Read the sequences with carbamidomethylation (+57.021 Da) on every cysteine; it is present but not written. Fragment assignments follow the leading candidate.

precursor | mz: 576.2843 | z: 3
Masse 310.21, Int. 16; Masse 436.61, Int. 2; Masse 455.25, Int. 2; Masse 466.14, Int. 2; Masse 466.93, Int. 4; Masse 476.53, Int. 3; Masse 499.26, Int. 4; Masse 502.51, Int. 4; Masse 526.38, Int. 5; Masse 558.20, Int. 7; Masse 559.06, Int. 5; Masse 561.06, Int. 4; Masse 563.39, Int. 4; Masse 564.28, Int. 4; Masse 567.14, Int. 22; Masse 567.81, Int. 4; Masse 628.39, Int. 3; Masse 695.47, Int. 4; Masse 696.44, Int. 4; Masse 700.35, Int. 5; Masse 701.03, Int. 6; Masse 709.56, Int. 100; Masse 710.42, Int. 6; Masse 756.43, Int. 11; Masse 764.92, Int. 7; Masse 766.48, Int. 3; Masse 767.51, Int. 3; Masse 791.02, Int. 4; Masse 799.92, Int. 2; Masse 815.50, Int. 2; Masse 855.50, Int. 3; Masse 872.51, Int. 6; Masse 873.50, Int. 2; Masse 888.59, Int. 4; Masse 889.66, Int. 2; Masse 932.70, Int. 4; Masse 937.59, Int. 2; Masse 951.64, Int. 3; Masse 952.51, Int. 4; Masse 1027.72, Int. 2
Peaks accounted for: 310.21 = y2, 700.35 = y5, 815.50 = y6, 872.51 = y7, 499.26 = b4, 628.39 = b5, 756.43 = b6, 855.50 = b7, 709.56 = b12 2+, 791.02 = b13 2+, 873.50 = y7 M+1
Peptide call: RLNDEQVGDFKDYK
Certainty: 99%
Other candidates: none in contention
PTMs: none; Mass error: -0.7 ppm; Cleavages seen: 8 of 13; Protein: ABC transporter, ATP-binding protein (NWMN_0426, A0A0H3KEG5); Location: 210-223; Taxon: Staphylococcus aureus; Stretches of unproven order: R1-D4, F10-D12

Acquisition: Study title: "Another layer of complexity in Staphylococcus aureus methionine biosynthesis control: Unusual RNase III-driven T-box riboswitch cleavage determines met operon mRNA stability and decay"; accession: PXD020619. Taxonomy: Staphylococcus aureus subsp. aureus str. Newman. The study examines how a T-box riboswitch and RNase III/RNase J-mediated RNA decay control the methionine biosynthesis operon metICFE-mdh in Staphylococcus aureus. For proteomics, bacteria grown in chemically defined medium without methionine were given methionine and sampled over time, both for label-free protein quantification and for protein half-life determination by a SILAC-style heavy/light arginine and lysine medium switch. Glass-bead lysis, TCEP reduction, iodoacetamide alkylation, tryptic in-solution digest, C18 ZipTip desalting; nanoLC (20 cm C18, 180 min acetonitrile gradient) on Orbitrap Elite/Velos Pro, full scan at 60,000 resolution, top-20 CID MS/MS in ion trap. Digestion enzyme: trypsin. MS2 resolution: low (0.5 m/z tolerance).